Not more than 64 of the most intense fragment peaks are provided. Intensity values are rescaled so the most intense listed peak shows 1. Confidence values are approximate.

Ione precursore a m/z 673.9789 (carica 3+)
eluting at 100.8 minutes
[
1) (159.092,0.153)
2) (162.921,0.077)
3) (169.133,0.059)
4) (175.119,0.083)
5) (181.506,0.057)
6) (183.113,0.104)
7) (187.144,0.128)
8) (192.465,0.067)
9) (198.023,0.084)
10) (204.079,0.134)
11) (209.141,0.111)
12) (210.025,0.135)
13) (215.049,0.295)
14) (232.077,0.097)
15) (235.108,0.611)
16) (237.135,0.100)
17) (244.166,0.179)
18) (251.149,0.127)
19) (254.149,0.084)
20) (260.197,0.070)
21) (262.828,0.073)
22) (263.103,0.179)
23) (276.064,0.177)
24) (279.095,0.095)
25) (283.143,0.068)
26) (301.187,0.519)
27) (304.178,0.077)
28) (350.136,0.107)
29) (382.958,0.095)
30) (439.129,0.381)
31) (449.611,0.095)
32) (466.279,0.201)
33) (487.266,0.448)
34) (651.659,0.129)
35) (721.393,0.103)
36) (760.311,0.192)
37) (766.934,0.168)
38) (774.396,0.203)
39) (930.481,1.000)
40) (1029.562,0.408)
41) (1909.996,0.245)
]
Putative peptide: AC(cam)C(cam)DYALHVGVTWWGPK [strong]
Modified residues: carbamidomethylation on C2 and carbamidomethylation on C3
Mass error: +0.9 ppm
Explained intensity: 62%
Backbone bonds with an ion: 7 of 16
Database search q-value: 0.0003
Fragment matches:
imm(W) 159.092
a_2 204.079
internal HV-CO 209.141
b_2 232.077
internal YA 235.108
internal HV 237.135
y_2 244.166
internal LH 251.149
internal C(cam)D 276.064
y_3 301.187
internal DYA 350.136
internal C(cam)DY 439.129
y_4 487.266
y_6 774.396
y_8 930.481
y_9 1029.562

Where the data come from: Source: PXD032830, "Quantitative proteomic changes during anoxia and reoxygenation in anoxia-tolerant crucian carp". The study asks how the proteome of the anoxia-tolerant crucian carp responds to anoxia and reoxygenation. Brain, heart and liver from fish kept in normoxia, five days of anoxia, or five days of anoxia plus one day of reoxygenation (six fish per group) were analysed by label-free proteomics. Experimental condition: organism: Carassius carassius. The peptides come from proteins digested with trypsin. Mass spectrometer: Q Exactive.